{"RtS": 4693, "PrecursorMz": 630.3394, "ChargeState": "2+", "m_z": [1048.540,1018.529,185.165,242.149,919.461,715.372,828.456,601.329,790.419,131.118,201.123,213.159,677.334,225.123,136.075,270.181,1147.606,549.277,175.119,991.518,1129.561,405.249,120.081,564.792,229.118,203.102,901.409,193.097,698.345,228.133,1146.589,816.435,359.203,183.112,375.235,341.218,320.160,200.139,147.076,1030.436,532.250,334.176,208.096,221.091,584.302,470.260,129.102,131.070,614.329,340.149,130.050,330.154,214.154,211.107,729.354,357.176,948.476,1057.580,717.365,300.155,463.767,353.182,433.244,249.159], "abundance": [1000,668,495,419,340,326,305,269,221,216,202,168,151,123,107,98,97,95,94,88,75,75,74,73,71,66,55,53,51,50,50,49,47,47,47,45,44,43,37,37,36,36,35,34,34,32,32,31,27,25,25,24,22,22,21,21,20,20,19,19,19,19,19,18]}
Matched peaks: y8 1018.529, b2 242.149, y7 919.461, y6 790.419, y5 677.334, b2-NH3 225.123, y4 549.277, y9-NH3 1129.561, y9-H2O++ 564.792, y2 203.102, y9 1146.589, y3 359.203, b3 341.218, y4-NH3 532.250, b4 470.260, a2 214.154, int. QVE 357.176, b8 1057.580
Shortlist:
- IQVELQW(kyn)RPS (very likely)
Chemical formula: C56H90N16O17
Theoretical neutral mass: 1258.6670 Da
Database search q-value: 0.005
Neutral mass: 1258.664 Da

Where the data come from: Origin (species): Marchantia polymorpha. Proteolysis was carried out with trypsin. These are HCD spectra acquired on Orbitrap Exploris 480.